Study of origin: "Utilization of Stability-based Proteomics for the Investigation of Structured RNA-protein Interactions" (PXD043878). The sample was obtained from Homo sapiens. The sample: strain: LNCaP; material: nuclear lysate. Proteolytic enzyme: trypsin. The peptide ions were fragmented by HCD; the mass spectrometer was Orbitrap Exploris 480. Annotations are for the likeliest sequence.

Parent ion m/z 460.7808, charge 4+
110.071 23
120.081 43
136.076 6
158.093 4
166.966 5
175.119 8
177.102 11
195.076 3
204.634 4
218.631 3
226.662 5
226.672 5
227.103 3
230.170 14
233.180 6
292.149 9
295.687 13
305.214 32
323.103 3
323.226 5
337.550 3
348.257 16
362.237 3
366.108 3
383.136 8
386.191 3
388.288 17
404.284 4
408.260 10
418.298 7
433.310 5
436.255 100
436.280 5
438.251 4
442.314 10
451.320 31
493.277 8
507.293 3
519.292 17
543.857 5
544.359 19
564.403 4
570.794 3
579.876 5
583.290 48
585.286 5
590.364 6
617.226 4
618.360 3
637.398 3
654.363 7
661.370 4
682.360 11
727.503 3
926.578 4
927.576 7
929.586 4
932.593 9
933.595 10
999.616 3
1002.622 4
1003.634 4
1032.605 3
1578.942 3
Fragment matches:
451.320  y1
442.314  y2++
544.359  y4++
579.876  y5++
436.255  b1
583.290  b2
682.360  b3
433.310  y1-H2O
519.292  b2-CH4SO
618.360  b3-CH4SO
408.260  a1
654.363  a3
637.398  internal GFK[TMTpro]
120.081  immonium F
305.214  tag ion
Matches:
1. [TMTpro]-MM[Oxidation]VAGFK[TMTpro]K[TMTpro] (0.99)
Mods: a TMTpro tag on the N-terminus, oxidation on M2, a TMTpro tag on K7 and a TMTpro tag on K8
Calculated monoisotopic mass: 1839.0932 Da
Precursor error: +0.5 ppm
Explained intensity: 54%
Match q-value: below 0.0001
Protein match: Heterogeneous nuclear ribonucleoprotein U (HNRNPU, Q00839)
Position in protein: 537-544
Measured neutral mass: 1839.094 Da